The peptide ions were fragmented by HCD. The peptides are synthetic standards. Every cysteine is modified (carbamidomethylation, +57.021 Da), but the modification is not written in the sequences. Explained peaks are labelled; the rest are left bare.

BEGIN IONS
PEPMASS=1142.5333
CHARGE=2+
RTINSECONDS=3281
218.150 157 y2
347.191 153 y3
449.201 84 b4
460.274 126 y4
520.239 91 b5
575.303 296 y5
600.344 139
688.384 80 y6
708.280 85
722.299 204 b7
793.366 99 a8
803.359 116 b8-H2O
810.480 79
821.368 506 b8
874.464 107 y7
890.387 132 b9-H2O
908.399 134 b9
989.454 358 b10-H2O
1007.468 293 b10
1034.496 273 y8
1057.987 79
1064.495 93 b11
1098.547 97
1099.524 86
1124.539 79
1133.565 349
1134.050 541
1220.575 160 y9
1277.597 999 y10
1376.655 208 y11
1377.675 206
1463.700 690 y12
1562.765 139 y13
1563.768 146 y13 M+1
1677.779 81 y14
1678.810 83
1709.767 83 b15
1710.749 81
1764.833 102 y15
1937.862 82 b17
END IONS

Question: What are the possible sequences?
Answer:
* IGYDASDVSVGWCWIDLEAK, 99%

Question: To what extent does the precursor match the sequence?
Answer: The m/z calculates to 1142.5332, so the error is +0.1 ppm.

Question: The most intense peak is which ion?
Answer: The ion y10 gives the peak at m/z 1277.597; it corresponds to the last 10 residues (GWCWIDLEAK), charge 1+.

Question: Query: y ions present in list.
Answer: y2, y3, y4, y5, y6, y7, y8, y9, y10, y11, y12, y13, y14 and y15.

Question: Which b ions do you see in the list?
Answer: b4, b5, b7, b8, b9, b10, b11, b15 and b17.